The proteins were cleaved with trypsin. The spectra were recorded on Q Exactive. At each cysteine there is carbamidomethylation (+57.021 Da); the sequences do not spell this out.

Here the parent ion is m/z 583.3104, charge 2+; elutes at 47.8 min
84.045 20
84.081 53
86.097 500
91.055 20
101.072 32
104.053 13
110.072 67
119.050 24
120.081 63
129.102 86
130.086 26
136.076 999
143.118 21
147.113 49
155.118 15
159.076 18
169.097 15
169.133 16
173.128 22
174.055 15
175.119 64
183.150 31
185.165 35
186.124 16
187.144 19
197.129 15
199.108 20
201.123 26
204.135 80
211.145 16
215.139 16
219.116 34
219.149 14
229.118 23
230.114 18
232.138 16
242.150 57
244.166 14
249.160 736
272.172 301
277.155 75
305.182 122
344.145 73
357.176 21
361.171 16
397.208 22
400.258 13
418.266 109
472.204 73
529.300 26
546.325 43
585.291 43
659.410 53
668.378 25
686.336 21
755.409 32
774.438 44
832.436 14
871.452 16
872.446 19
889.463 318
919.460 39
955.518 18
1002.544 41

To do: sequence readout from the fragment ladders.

The 2+ precursor at m/z 583.3104 corresponds to a neutral mass of 1164.606 Da.

We read the y series from the C-terminus, starting from water plus a proton (19.018):
y1 147.113: +128.095 = K
y2 204.135: +57.022 = G
y3 305.182: +101.047 = T
y4 418.266: +113.084 = L/I
y5 546.325: +128.059 = Q
y6 659.410: +113.085 = L/I
y7 774.438: +115.028 = D
y8 889.463: +115.025 = D
y9 1002.544: +113.081 = L/I
From the last y ion to the intact peptide (MH+): 163.07 = Y

Record: peptide YIDDLQLTGK, matched; mass 1164.603 Da, calculated. The steps do not tell L from I, so the letters chosen there are not shown by the ladders.

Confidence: 99%
Interpreted peaks: 136.076: immonium Y | 249.160: a2 | 86.097: immonium L/I | 889.463: y8 | 305.182: y3 | 418.266: y4 | 129.102: y1-H2O | 204.135: y2 | 277.155: b2 | 344.145: int(IDD) | 472.204: int(DDLQ) | 242.150: int(LQ) | 84.081: immonium K-NH3 | 659.410: y6 | 147.113: y1 | 774.438: y7 | 546.325: y5 | 1002.544: y9 | 101.072: immonium Q | 201.123: int(ID-CO) | 529.300: y5-NH3 | 130.086: y1-NH3 | 229.118: int(ID) | 357.176: int(DLQ) | 84.045: immonium Q-NH3 | 187.144: int(LT-CO) | 159.076: int(TG) | 871.452: y8-H2O | 186.124: y2-H2O | 215.139: int(LT) | 197.129: int(LT-H2O) | 400.258: y4-H2O